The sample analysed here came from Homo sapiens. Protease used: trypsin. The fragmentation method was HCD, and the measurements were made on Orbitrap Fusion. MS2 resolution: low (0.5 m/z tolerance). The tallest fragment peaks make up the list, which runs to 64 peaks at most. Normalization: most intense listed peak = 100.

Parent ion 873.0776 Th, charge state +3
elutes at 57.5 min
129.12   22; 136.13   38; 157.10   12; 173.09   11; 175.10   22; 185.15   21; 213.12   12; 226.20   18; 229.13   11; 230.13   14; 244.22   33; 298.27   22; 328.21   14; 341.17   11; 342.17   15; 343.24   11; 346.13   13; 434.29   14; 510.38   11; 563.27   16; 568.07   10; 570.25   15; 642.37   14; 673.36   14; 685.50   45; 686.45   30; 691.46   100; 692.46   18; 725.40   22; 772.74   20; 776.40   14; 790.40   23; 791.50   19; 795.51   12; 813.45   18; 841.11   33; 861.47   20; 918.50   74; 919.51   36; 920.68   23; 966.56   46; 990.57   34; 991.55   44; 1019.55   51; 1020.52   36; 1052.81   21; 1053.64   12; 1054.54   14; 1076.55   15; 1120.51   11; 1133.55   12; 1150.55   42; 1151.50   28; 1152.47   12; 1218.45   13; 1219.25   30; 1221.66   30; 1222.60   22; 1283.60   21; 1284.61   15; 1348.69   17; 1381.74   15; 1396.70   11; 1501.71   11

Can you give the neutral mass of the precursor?
Multiplying (m/z − 1.00728) by 3 gives a neutral mass of 2616.211 Da.

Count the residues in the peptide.
Length: 26 residues.

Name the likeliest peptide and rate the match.
LTHIGSGEMGAGDGLAMTGAVQEQMR - near certain

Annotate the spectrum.
- 175.10: y1
- 434.29: y3
- 563.27: y4
- 691.46: y5
- 790.40: y6
- 861.47: y7
- 918.50: y8
- 1019.55: y9
- 510.38: y9++
- 1150.55: y10
- 1221.66: y11
- 795.51: b8
- 1054.54: b11
- 1283.60: b14
- 642.37: b14++
- 1396.70: b15
- 157.10: y1-H2O
- 673.36: y5-H2O
- 725.40: b16-H2O++
- 1133.55: y23++ or y10-NH3
- 692.46: y5 isotope
- 919.51: y8 isotope
- 1020.52: y9 isotope
- 1151.50: y10 isotope
- 1222.60: y11 isotope
- 1284.61: b14 isotope

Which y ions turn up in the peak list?
y1, y3, y4, y5, y6, y7, y8, y9, y10 and y11.

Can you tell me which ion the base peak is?
m/z 691.46 represents y5, namely the last 5 residues (QEQMR), charge 1+.

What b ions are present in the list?
b8, b11, b14 and b15.